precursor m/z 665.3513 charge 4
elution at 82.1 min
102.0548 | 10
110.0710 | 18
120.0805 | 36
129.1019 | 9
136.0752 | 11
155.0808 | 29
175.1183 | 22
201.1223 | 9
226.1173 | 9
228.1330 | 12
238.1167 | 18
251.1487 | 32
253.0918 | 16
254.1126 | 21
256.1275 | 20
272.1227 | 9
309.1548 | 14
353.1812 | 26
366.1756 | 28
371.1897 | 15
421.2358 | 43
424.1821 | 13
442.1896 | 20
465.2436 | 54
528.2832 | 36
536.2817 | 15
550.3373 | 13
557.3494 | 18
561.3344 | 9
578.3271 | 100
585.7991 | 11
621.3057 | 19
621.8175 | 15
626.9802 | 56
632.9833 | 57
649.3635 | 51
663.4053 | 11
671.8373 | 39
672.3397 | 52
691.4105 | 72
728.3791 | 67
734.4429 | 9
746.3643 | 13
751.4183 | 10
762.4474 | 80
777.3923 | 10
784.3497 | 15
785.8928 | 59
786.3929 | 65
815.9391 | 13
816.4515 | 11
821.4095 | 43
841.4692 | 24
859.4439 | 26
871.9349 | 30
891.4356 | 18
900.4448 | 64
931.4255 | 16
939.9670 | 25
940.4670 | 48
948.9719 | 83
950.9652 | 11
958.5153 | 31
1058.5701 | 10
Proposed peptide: LHDVLIAPGTADLTADVDFSYLRR [very strong]
Intensity explained: 72% | Source protein: Protein arginine methyltransferase NDUFAF7, mitochondrial (NDUFAF7, Q7L592) | Protein positions: 319-342 | Residues the ladder does not order: L1-H2, T14-A15, V17-D18, F19-R23
Assignments: 175.12 = y1, 841.47 = y6, 421.24 = y6++, 528.28 = y8++, 585.80 = y9++, 671.84 = y11++, 728.38 = y12++, 785.89 = y13++, 821.41 = y14++, 871.93 = y15++, 900.44 = y16++, 948.97 = y17++, 632.98 = y17+++, 251.15 = b2, 366.18 = b3, 465.24 = b4, 578.33 = b5, 691.41 = b6, 762.45 = b7, 891.44 = y16-H2O++, 939.97 = y17-H2O++, 940.47 = y17-NH3++, 155.08 = internal-PG, 226.12 = internal-APG, 238.12 = internal-PGT-H2O, 253.09 = internal-HD, 256.13 = internal-PGT, 442.19 = internal-PGTAD, 110.07 = immonium H, 120.08 = immonium F, 136.08 = immonium Y, 672.34 = y11++ isotope, 786.39 = y13++ isotope

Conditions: The sample analysed here came from Homo sapiens. The proteins were cleaved with trypsin. Fragmentation by HCD.